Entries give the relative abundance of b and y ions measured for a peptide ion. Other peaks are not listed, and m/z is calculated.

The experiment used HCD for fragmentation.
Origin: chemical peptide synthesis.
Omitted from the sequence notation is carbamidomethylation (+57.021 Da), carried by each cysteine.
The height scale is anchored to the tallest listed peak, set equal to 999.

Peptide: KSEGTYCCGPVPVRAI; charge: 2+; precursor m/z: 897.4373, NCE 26
216.134 -- 70 = b2
345.177 -- 140 = b3
359.240 -- 180 = y3
402.198 -- 40 = b4
458.309 -- 20 = y4
503.246 -- 80 = b5
555.361 -- 999 = y5
646.318 -- 10 = y11 2+
654.430 -- 20 = y6
666.309 -- 80 = b6
751.482 -- 90 = y7
789.874 -- 50 = y14 2+
796.371 -- 150 = b14 2+
808.504 -- 180 = y8
826.340 -- 50 = b7
831.890 -- 160 = b15 2+
833.390 -- 130 = y15 2+
968.535 -- 120 = y9
986.371 -- 50 = b8
1043.392 -- 40 = b9
1128.565 -- 180 = y10
1239.513 -- 240 = b11
1291.629 -- 100 = y11
1392.676 -- 20 = y12
1449.698 -- 70 = y13

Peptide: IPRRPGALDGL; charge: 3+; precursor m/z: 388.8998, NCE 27
132.102 -- 80 = y1
189.123 -- 40 = y2
374.732 -- 50 = b7 2+
431.275 -- 100 = b8 2+
488.788 -- 529 = b9 2+
517.299 -- 999 = b10 2+
526.304 -- 10 = y10 2+

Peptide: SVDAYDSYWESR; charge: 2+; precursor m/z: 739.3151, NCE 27
175.119 -- 50 = y1
187.108 -- 589 = b2
262.151 -- 210 = y2
302.135 -- 769 = b3
373.172 -- 380 = b4
391.194 -- 190 = y3
536.235 -- 50 = b5
553.233 -- 50 = y8 2+
577.273 -- 300 = y4
646.265 -- 10 = y10 2+
651.262 -- 40 = b6
738.294 -- 20 = b7
740.336 -- 220 = y5
827.368 -- 529 = y6
901.357 -- 10 = b8
942.395 -- 999 = y7
1087.437 -- 30 = b9
1105.458 -- 769 = y8
1176.496 -- 310 = y9
1291.523 -- 899 = y10

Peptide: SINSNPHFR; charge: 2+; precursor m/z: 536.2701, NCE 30
175.119 -- 110 = y1
201.123 -- 290 = b2
278.653 -- 30 = y4 2+
315.166 -- 120 = b3
322.187 -- 130 = y2
335.675 -- 30 = y5 2+
379.191 -- 40 = y6 2+
402.198 -- 50 = b4
436.212 -- 200 = y7 2+
459.246 -- 50 = y3
492.754 -- 40 = y8 2+
556.299 -- 799 = y4
670.342 -- 210 = y5
750.353 -- 20 = b7
757.374 -- 340 = y6
871.417 -- 999 = y7
897.421 -- 20 = b8

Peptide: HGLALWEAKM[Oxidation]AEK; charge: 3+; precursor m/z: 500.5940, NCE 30
147.113 -- 230 = y1
195.088 -- 170 = b2
276.155 -- 30 = y2
308.172 -- 100 = b3
311.665 -- 20 = y5 2+
339.690 -- 100 = b6 2+
347.184 -- 320 = y6 2+
379.209 -- 440 = b4
404.211 -- 50 = b7 2+
411.705 -- 50 = y7 2+
492.293 -- 999 = b5
494.228 -- 150 = y4
504.745 -- 150 = y8 2+
561.287 -- 60 = y9 2+
596.805 -- 100 = y10 2+
612.813 -- 60 = b11 2+
622.323 -- 160 = y5
653.347 -- 70 = y11 2+
677.335 -- 90 = b12 2+
678.372 -- 410 = b6
681.858 -- 300 = y12 2+
693.360 -- 370 = y6
807.415 -- 230 = b7
822.403 -- 290 = y7
878.452 -- 160 = b8
1006.547 -- 30 = b9
1008.482 -- 130 = y8